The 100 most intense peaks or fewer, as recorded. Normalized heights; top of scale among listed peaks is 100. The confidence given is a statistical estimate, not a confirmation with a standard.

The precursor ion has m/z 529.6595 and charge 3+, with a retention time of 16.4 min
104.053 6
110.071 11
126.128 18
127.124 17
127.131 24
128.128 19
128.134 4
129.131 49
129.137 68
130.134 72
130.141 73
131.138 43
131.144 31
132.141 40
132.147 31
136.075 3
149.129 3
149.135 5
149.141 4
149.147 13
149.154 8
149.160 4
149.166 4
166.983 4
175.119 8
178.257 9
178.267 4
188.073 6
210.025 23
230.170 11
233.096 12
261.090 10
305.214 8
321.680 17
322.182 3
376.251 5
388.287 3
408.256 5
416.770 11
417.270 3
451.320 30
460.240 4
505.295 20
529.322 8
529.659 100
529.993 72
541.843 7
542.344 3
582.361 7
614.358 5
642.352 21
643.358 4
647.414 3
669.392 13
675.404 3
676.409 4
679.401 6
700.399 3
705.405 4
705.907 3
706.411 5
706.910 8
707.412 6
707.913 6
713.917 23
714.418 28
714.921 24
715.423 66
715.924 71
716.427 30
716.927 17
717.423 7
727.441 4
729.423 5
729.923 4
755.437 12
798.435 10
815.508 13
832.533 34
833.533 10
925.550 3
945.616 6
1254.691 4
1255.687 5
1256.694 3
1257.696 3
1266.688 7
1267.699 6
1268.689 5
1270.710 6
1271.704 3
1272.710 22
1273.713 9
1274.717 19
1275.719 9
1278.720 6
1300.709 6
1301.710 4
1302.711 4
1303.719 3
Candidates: {"[TMTpro]-AEHIPAGK[TMTpro]R": "high, 99%"}
PTMs: a TMTpro tag on the N-terminus and a TMTpro tag on K8
Chemical formula: C58[13C]14H121N17[15N]4O18
Monoisotopic mass: 1585.9550 Da
Precursor mass error: +1.1 ppm
Intensity explained: 57%
Bonds covered: 5 of 8
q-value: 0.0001
Protein: PDZ and LIM domain protein 5 (Pdlim5, Q8CI51)
Location: 403-411
Organism: Mus musculus
Neutral mass: 1585.957 Da
Stretches of unproven order: P5-K8
Fragment matches:
immonium H: 110.07
reporter ion: 126.13
reporter ion: 127.12
reporter ion: 127.13
reporter ion: 128.13
reporter ion: 128.13
reporter ion: 129.13
reporter ion: 129.14
reporter ion: 130.13
reporter ion: 130.14
reporter ion: 131.14
reporter ion: 131.14
reporter ion: 132.14
reporter ion: 132.15
y1: 175.12
tag ion: 305.21
b3^2: 321.68
b3^2+i: 322.18
b1: 376.25
y5-NH3^2: 408.26
y5^2: 416.77
y5^2+i: 417.27
b2: 505.30
precursor^3: 529.66
precursor^3+i: 529.99
y7^2: 541.84
y7^2+i: 542.34
a3: 614.36
b3: 642.35
b3+i: 643.36
y3-NH3: 647.41
a4: 727.44
b4: 755.44
y5-NH3: 815.51
y5: 832.53
y5+i: 833.53
y6: 945.62

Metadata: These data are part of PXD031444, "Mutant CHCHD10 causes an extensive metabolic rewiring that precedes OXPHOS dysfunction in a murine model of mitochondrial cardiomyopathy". The sample was taken from Mus musculus. Recorded for this sample: material: heart. Proteins were subjected to digestion with trypsin. MS instrument: Orbitrap Fusion Lumos | fragmentation: HCD.